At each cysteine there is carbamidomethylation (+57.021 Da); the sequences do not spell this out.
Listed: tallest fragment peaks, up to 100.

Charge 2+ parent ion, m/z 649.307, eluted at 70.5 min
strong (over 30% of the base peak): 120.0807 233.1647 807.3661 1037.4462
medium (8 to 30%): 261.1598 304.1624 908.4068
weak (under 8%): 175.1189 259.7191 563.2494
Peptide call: FIETPFSGDER, 0.99
Mods: none
Monoisotopic mass: 1296.5986 Da
Source protein: Ribose-5-phosphate isomerase (NMQ05_09360, A0ACD4B1J0)
Position in protein: 128-138
Order not shown by the fragments: F1-I2, P5-F6, S7-D9
Assigned peaks: 120.0807 is immonium F | 175.1189 is y1 | 233.1647 is a2 | 261.1598 is b2 | 304.1624 is y2 | 563.2494 is y5 | 807.3661 is y7 | 908.4068 is y8 | 1037.4462 is y9

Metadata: The sample was obtained from Microbacterium sp. The sample: strain: Viu2A. Proteins were subjected to digestion with trypsin. Data were collected on Q Exactive HF.